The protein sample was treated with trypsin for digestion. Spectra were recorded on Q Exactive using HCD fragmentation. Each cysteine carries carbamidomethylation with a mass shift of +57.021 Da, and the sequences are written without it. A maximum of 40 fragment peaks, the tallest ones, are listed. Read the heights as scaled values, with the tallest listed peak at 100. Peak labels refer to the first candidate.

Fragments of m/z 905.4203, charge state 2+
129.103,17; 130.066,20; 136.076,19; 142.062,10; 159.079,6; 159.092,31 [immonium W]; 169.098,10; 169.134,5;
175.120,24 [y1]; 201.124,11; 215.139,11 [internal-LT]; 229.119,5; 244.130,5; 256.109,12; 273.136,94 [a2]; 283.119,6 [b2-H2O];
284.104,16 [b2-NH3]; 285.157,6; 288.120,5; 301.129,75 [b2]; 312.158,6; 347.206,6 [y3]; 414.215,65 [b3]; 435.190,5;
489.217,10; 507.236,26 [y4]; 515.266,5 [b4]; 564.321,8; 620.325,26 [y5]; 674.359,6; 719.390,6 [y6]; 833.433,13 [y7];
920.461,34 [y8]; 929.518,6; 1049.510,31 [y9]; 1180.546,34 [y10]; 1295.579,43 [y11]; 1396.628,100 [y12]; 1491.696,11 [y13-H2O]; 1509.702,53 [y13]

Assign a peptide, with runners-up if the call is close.
NWLTDMESNVLCTAR (confidence 0.99)

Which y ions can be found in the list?
y1, y3, y4, y5, y6, y7, y8, y9, y10, y11, y12 and y13.

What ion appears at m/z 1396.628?
The annotation at m/z 1396.628 is y12, which stands for the last 12 residues (TDMESNVLCTAR), charge 1+.